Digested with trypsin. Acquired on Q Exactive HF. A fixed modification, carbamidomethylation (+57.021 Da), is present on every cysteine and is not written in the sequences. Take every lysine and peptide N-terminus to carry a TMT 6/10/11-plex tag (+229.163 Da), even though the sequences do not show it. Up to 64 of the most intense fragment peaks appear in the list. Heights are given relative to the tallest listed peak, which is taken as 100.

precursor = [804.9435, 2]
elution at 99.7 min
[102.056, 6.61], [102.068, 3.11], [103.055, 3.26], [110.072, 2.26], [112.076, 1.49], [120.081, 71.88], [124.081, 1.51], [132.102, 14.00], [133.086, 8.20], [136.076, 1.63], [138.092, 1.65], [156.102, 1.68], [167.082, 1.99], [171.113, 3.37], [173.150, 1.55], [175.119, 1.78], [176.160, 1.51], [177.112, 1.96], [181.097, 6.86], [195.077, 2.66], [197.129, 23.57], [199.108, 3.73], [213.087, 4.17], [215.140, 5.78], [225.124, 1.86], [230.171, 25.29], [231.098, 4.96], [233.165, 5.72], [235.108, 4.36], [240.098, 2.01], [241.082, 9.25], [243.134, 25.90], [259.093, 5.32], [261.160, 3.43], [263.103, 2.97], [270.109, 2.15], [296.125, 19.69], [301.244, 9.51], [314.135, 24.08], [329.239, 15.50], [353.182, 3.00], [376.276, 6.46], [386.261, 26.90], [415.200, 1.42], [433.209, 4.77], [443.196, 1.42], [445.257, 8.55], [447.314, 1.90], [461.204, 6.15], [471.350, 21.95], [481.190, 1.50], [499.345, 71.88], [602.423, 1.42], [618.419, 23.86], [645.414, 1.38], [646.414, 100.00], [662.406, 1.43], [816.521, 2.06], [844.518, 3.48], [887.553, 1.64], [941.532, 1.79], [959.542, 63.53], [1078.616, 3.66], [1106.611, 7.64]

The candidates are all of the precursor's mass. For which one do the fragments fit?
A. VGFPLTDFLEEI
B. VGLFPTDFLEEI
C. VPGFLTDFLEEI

Candidate B, VGLFPTDFLEEI. Matched b and y ion counts: 6 for A, 8 for B and 5 for C.

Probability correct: 99%
What each peak is: 102.056 -> E immonium | 120.081 -> F immonium | 132.102 -> y_1 | 171.113 -> int(GL) | 181.097 -> int(PT-H2O) | 199.108 -> int(PT) | 230.171 -> tag ion | 231.098 -> int(EE-CO) | 233.165 -> int(LF-CO) | 235.108 -> int(DF-CO) | 241.082 -> int(EE-H2O) | 243.134 -> y_2-H2O | 259.093 -> int(EE) | 261.160 -> int(LF) | 263.103 -> int(DF) | 296.125 -> int(PTD-H2O) | 301.244 -> a_1 | 314.135 -> int(PTD) | 329.239 -> b_1 | 386.261 -> b_2 | 461.204 -> int(FPTD) | 471.350 -> a_3 | 499.345 -> b_3 | 618.419 -> a_4 | 646.414 -> b_4 | 816.521 -> a_6 | 844.518 -> b_6 | 941.532 -> b_7-H2O | 959.542 -> b_7 | 1078.616 -> a_8 | 1106.611 -> b_8